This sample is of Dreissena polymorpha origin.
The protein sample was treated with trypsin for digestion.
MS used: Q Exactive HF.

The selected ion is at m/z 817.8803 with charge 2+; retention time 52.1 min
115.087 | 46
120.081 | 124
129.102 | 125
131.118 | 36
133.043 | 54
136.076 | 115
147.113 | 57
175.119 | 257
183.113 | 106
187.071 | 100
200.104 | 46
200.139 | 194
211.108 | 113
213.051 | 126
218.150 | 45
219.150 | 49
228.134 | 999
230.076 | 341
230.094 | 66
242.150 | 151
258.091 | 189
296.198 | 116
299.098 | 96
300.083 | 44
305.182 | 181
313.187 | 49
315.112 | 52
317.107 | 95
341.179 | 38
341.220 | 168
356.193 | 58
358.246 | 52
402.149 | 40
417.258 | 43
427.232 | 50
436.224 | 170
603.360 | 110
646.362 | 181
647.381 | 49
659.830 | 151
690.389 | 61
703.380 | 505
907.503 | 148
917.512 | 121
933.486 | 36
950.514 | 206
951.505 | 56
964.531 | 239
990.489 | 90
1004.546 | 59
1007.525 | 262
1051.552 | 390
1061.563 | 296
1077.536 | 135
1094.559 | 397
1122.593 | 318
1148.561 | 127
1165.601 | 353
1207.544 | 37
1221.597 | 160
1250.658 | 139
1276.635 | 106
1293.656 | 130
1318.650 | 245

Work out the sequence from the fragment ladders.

Neutral mass 1633.746 Da (precursor m/z 817.8803, 2+).

y-ion ladder, read starting at the C-terminus, from H2O plus a proton (19.018):
y1 147.113: +128.095 = K
y2 218.150: +71.037 = A
y3 305.182: +87.032 = S
y4 436.224: +131.042 = M
y6 646.362: +210.138 = tentatively L/I + P, order unknown
y7 703.380: +57.018 = G
y9 917.512: +214.132 = tentatively L/I + T, order unknown
y10 1004.546: +87.034 = S
y11 1061.563: +57.017 = G
y12 1221.597: +160.034 = C(+57.02)
y13 1318.650: +97.053 = P
From the end of the y ladder to the whole peptide (MH+): 316.10 = a stretch of undetermined residues

We read the b series from the N-terminus, starting from a proton (1.007):
b2 230.076: +229.069 = tentatively D + N, order unknown
b3 317.107: +87.031 = S

These steps get as far as {229.069}SPC[Carbamidomethyl]GS{214.132}G{210.138}MSAK, leaving the gaps open.

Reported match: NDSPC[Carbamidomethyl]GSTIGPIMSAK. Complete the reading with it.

229.069 = ND (calculated 229.070)
214.132 = TI (calculated 214.132)
210.138 = PI (calculated 210.137)
The peptide's calculated mass is 1633.744 Da.

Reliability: 99%
Fragment assignments:
ion	m/z
y1-H2O	129.102
Imm-C(cam)	133.043
y1	147.113
y2-H2O	200.139
b2-NH3	213.051
y2	218.150
b2	230.076
b3-H2O	299.098
b3-NH3	300.083
y3	305.182
internal-PC[Carbamidomethyl]G	315.112
b3	317.107
y4	436.224
y6	646.362
y13++	659.830
y7	703.380
y9	917.512
y10	1004.546
y11	1061.563
y12	1221.597
y13	1318.650